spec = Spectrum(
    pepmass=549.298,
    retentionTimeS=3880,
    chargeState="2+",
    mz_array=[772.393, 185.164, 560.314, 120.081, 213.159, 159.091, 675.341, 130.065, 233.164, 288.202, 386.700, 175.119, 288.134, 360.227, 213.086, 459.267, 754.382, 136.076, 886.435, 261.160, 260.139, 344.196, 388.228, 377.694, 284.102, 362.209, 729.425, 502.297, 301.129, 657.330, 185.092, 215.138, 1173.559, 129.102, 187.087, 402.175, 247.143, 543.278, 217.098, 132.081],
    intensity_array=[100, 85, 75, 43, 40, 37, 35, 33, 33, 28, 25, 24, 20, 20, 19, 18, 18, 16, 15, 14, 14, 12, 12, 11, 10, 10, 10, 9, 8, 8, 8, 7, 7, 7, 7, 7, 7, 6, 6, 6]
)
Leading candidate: YGLIDLEFK, probability 60%
Measured neutral mass: 1096.581 Da
Fragment assignments:
120.081: F immonium
129.102: y1-18
136.076: Y immonium
Probably co-isolated: LVFITWNPDTANVR (3+, m/z 549.30): y1 175.119, b2 213.159, b3 360.227, y3 388.228, y4 459.267, y5 560.314, y6 675.341, y7 772.393, y8 886.435, y10 1173.559

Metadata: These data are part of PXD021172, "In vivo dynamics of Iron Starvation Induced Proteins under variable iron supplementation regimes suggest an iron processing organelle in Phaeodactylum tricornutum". In terms of species, the sample is from Phaeodactylum tricornutum. Sample conditions: material: cells. The digest was prepared with trypsin. Tandem mass spectra were obtained on Q Exactive Plus.